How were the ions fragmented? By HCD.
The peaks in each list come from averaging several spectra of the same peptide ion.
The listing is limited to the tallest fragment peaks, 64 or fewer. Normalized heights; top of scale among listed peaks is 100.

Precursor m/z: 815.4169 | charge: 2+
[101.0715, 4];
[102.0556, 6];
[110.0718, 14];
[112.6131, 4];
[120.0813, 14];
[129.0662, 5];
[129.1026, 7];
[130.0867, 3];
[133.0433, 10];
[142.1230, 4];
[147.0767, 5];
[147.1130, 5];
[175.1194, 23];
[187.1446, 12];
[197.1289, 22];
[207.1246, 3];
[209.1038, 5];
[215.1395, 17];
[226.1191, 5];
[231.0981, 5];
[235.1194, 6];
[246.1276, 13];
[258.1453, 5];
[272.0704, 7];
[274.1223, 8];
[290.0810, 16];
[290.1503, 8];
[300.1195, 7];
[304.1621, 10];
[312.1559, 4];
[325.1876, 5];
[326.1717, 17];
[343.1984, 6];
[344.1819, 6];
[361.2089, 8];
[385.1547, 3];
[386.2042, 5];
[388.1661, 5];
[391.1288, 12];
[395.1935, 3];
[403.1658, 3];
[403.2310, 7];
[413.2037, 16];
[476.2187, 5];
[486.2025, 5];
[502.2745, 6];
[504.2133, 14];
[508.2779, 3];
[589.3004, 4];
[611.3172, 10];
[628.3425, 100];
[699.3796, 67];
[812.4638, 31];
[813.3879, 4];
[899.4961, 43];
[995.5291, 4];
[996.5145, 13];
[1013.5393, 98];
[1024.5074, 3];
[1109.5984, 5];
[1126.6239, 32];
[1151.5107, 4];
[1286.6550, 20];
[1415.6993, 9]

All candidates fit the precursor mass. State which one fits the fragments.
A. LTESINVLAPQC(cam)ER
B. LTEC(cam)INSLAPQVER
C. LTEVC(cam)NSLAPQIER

LTEC(cam)INSLAPQVER, listed as B.

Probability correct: 0.99
Peaks accounted for:
628.34 y5
1013.54 y9
699.38 y6
899.50 y8
1126.62 y10
812.46 y7
175.12 y1
197.13 b2-H2O
1286.66 y11
326.17 b3-H2O
215.14 b2
290.08 int. EC(cam)
504.21 b4
996.51 y9-NH3
246.13 int. C(cam)I-CO
187.14 a2
391.13 int. TEC(cam)
133.04 C(cam) immonium
611.32 y5-NH3
304.16 y2
1415.70 y12
274.12 int. C(cam)I
272.07 int. EC(cam)-H2O
403.23 y3
102.06 E immonium
344.18 b3
386.20 y3-NH3
325.19 int. PQV
388.17 int. C(cam)IN
486.20 b4-H2O
226.12 int. PQ
476.22 a4
231.10 int. TE
1109.60 y10-NH3
101.07 Q immonium
995.53 y9-H2O
403.17 int. EC(cam)I
385.15 int. EC(cam)I-H2O